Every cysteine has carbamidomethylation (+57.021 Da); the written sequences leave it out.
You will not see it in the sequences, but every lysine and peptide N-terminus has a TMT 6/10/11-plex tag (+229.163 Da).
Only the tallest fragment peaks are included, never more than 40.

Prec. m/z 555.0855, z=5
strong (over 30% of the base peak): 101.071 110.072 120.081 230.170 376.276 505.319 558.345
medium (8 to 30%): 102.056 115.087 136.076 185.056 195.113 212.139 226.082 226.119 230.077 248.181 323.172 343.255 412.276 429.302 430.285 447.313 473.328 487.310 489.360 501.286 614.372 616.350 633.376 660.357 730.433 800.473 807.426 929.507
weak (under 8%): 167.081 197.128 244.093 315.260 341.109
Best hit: LSQLEEHLS(ph)QLQDNPPQEK (firm, 99%)
Chemical formula: C111[13C]8H194N29[15N]2O42P
Calculated monoisotopic mass: 2770.3944 Da
Matched intensity: 65%
Protein: Nuclear mitotic apparatus protein 1 (NUMA1, Q14980)
Protein's organism: Homo sapiens
Order not fixed by the main ion series: L4-E5, H7-P15
Peak identities: Imm-Q at 101.071; Imm-E at 102.056; Imm-H at 110.072; int PP at 195.113; int PQ at 226.119; int DN at 230.077; intact tag at 230.170; int QD at 244.093; a1 at 315.260; int PPQ at 323.172; b1 at 343.255; y1 at 376.276; b2-H2O at 412.276; b2 at 430.285; y2-H2O at 487.310; y2 at 505.319; b3 at 558.345; y3-NH3 at 616.350; y3 at 633.376; y4 at 730.433; b5 at 800.473; b6 at 929.507

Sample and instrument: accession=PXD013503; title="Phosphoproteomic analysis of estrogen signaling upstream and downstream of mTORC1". Sample source (organism): Homo sapiens. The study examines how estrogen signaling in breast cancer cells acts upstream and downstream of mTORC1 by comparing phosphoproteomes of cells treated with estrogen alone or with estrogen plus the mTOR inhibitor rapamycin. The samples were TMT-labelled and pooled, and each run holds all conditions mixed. Conditions of this sample: strain: MCF-7; material: cells; mixed conditions: estrogen; estrogen plus rapamycin. Run on Q Exactive.